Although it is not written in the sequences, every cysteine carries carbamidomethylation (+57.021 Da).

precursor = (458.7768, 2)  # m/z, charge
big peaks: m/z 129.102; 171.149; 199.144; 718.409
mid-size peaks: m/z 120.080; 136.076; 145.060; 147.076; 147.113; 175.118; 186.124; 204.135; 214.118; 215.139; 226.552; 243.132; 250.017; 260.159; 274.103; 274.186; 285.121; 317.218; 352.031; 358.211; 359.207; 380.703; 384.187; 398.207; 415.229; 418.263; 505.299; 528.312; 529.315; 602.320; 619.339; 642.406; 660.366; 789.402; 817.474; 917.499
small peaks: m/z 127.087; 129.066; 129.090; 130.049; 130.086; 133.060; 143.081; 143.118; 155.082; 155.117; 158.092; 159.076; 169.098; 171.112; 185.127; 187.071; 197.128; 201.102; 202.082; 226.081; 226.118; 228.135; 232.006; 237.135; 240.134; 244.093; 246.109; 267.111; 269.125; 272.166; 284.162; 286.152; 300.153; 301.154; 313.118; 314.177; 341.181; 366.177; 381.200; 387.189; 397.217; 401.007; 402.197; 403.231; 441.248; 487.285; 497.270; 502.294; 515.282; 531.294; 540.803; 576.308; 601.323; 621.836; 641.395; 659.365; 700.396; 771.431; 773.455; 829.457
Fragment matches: y1-H2O at 129.102 | y1-NH3 at 130.086 | y1 at 147.113 | a2 at 171.149 | y2-H2O at 186.124 | b2 at 199.144 | y2 at 204.135 | y3 at 317.218 | internal-VNST at 402.197 | y4 at 418.263 | y5-H2O at 487.285 | y5 at 505.299 | y6-H2O at 601.323 | y6-NH3 at 602.320 | y6 at 619.339 | y7-H2O at 700.396 | y7 at 718.409 | y8 at 817.474
Assignment: VVVNSTLGK
Est. probability: 99%
Modifications: none; Calculated mass: 915.5389 Da; Error: +0.1 ppm; Measured neutral mass: 915.539 Da; Peptide ends: one end was not made by the enzyme; Residues whose order the peaks leave open: none

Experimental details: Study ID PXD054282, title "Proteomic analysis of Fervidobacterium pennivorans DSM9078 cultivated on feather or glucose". Sample from Fervidobacterium pennivorans DSM 9078. Recorded for this sample: strain: DSM 9078; genome: CP003260. Protease: trypsin. Instrument: Orbitrap Exploris 480.